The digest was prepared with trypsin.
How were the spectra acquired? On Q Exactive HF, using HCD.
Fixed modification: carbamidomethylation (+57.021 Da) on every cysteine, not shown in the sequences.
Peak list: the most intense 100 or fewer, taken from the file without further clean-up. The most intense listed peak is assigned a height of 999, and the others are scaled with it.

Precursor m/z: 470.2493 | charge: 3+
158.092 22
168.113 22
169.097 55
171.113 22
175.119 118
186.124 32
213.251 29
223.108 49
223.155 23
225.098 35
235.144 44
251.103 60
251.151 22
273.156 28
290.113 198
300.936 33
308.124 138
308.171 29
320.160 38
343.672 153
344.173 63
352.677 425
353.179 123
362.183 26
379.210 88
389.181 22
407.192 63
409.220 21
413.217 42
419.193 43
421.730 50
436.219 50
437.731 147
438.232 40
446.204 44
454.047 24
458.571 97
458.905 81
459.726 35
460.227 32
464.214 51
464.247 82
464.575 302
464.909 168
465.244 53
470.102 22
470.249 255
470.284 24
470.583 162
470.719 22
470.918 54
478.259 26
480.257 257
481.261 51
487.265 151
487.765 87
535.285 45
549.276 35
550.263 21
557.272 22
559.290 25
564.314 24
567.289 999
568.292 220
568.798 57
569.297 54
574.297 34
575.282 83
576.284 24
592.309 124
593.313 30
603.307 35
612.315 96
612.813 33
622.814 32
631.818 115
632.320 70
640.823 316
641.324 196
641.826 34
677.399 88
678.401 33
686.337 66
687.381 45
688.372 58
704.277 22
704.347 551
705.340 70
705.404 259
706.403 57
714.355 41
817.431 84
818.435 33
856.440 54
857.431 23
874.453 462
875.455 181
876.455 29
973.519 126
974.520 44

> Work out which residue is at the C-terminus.
Residue: arginine (R).

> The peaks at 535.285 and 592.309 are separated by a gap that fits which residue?
The residue mass of glycine (G) is 57.021, which matches the gap of 57.024.

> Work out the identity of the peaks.
y1+ (175.119); y3+ (379.210); y4+ (480.257); y5+ (567.289); y6+ (704.347); y6++ (352.677); y7+ (817.431); y7++ (409.220); y8+ (874.453); y8++ (437.731); y9+ (973.519); y9++ (487.265); y11++ (612.315); y12++ (640.823); b2+ (186.124); b3+ (273.156); b4+ (436.219); b5+ (535.285); b6+ (592.309); b8++ (421.730); y1-NH3+ (158.092); y3-NH3+ (362.183); y5-H2O+ (549.276); y5-NH3+ (550.263); y6-H2O+ (686.337); y6-H2O++ (343.672); y8-H2O+ (856.440); y8-NH3+ (857.431); y9-H2O++ (478.259); y11-H2O++ (603.307); y12-H2O++ (631.818); b2-H2O+ (168.113); b2-NH3+ (169.097); b4-NH3+ (419.193); b6-H2O+ (574.297); b6-NH3+ (575.282); b7-H2O+ (687.381); b7-NH3+ (688.372); b8-NH3++ (413.217); a6+ (564.314); precursor-H2O+++ (464.247); precursor-NH3+++ (464.575); precursor+++ (470.249); internal GI (171.113); internal SY-CO (223.108); internal IH-CO (223.155); internal HS (225.098); internal SY (251.103); internal IH (251.151); internal GSY-H2O (290.113); internal GSY (308.124); internal GIH (308.171); internal YVG (320.160); internal GSYV (407.192); y6-H2O++ isotope (344.173); y6++ isotope (353.179); y8++ isotope (438.232); precursor-NH3+++ isotope (464.909); precursor-NH3+++ 2nd isotope (465.244); precursor+++ isotope (470.583); precursor+++ 2nd isotope (470.918); y4+ isotope (481.261); y9++ isotope (487.765); y5+ isotope (568.292); y5+ 2nd isotope (569.297); b6-NH3+ isotope (576.284); b6+ isotope (593.313); y11++ isotope (612.813); y12-H2O++ isotope (632.320); y12++ isotope (641.324); y12++ 2nd isotope (641.826); y7+ isotope (818.435); y8+ isotope (875.455); y8+ 2nd isotope (876.455); y9+ isotope (974.520)

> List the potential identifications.
- KGSYVGIHSTGFR [very strong]

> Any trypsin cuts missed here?
Missed cleavages: 1; C-terminal to K1.

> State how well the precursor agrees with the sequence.
The calculated value is m/z 470.2492, and the resulting error is +0.1 ppm.